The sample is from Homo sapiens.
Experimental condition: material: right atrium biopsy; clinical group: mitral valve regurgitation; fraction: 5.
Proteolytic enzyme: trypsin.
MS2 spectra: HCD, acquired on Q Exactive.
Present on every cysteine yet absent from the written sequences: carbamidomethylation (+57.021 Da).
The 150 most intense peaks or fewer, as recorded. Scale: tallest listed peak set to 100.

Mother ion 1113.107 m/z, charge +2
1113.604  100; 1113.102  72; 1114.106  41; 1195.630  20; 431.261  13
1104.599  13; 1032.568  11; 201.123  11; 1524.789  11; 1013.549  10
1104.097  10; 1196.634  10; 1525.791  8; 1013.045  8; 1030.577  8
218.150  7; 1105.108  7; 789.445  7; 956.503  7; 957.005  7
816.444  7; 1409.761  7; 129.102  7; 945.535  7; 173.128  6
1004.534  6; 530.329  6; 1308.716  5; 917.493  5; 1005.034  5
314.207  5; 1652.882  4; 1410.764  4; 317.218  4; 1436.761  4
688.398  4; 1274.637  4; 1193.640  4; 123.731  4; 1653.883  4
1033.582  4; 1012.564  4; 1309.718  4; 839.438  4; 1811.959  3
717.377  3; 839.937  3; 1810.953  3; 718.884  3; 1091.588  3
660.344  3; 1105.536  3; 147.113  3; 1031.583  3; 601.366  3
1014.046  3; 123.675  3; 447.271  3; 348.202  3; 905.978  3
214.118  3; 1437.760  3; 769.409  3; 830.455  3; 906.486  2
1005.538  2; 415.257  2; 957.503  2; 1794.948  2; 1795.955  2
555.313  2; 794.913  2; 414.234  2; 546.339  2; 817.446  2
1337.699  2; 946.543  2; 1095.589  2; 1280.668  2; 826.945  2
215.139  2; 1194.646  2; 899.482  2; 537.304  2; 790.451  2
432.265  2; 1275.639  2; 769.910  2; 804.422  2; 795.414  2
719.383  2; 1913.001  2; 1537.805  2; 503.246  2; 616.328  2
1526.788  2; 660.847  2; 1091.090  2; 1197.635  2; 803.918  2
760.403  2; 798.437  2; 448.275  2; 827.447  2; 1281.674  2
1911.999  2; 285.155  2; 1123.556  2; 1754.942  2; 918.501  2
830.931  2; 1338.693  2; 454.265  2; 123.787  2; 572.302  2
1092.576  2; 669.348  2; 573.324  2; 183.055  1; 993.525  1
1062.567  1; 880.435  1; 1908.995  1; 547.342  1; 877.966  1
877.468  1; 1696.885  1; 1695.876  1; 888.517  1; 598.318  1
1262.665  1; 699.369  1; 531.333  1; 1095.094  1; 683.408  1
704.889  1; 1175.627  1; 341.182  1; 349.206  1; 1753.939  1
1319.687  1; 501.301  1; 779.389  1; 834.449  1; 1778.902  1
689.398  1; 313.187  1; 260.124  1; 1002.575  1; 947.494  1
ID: TVLTGTKDTIYSGVTSAVNVAK, high, 99%
PTMs: none | Formula: C97H165N25O34 | Calculated mass: 2224.1951 Da | Share of listed intensity explained: 89% | Bond coverage: 20 of 21 | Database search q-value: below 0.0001 | Protein: Perilipin-4 (PLIN4, Q96Q06) | Observed mass: 2224.199 Da | Order not fixed by the main ion series: T1-V2
Assignments: y1-18 at 129.102; y1 at 147.113; a2 at 173.128; b2 at 201.123; int(VN) at 214.118; int(LT) at 215.139; y2 at 218.150; int(TGT) at 260.124; int(AVN) at 285.155; int(VNV) at 313.187; b3 at 314.207; y3 at 317.218; y4-17 at 414.234; b4 at 415.257; y4 at 431.261; y4 iso1 at 432.265; b5-18 at 454.265; y5 at 530.329; y5 iso1 at 531.333; b6-18 at 555.313; b6 at 573.324; y12^2+ at 598.318; y6 at 601.366; b13-18^2+ at 660.344; b13-18^2+ iso1 at 660.847; b13^2+ at 669.348; b7-18 at 683.408; y7 at 688.398; y7 iso1 at 689.398; b14^2+ at 718.884; b14^2+ iso1 at 719.383; b15-18^2+ at 760.403; b15^2+ at 769.409; b15^2+ iso1 at 769.910; y8 at 789.445; y8 iso1 at 790.451; b8-18 at 798.437; b16-18^2+ at 803.918; b16-18^2+ iso1 at 804.422; b8 at 816.444; b8 iso1 at 817.446; y16^2+ at 826.945; y16^2+ iso1 at 827.447; b17-18^2+ at 839.438; b17-18^2+ iso1 at 839.937; y17^2+ at 877.468; y17^2+ iso1 at 877.966; y9 at 888.517; b9-18 at 899.482; y18^2+ at 905.978; y18^2+ iso1 at 906.486; b9 at 917.493; b9 iso1 at 918.501; y10 at 945.535; y10 iso1 at 946.543; y19-18^2+ at 947.494; y19^2+ at 956.503; y19^2+ iso1 at 957.005; y19^2+ iso2 at 957.503; b20^2+ at 1004.534; b20^2+ iso1 at 1005.034; b20^2+ iso2 at 1005.538; b10-18 at 1012.564; y20^2+ at 1013.045; y20^2+ iso1 at 1013.549; y20^2+ iso2 at 1014.046; b10 at 1030.577; b10 iso1 at 1031.583; y11 at 1032.568; precursor-18^2+ at 1104.097; precursor-18^2+ iso1 at 1104.599; precursor-18^2+ iso2 at 1105.108; precursor^2+ at 1113.102; precursor^2+ iso1 at 1113.604; precursor^2+ iso2 at 1114.106; b11-18 at 1175.627; b11 at 1193.640; b11 iso1 at 1194.646; y12 at 1195.630; y12 iso1 at 1196.634; y12 iso2 at 1197.635; b12-18 at 1262.665; b12 at 1280.668; b12 iso1 at 1281.674; y13 at 1308.716; y13 iso1 at 1309.718; b13-18 at 1319.687; b13 at 1337.699; b13 iso1 at 1338.693; y14 at 1409.761; y14 iso1 at 1410.764; b14 at 1436.761; b14 iso1 at 1437.760; y15 at 1524.789; y15 iso1 at 1525.791; y15 iso2 at 1526.788; b15 at 1537.805; y16 at 1652.882; y16 iso1 at 1653.883; b17 at 1695.876; b17 iso1 at 1696.885; y17 at 1753.939; y17 iso1 at 1754.942; b18 at 1794.948; b18 iso1 at 1795.955; y18 at 1810.953; y18 iso1 at 1811.959; b19 at 1908.995; y19 at 1911.999; y19 iso1 at 1913.001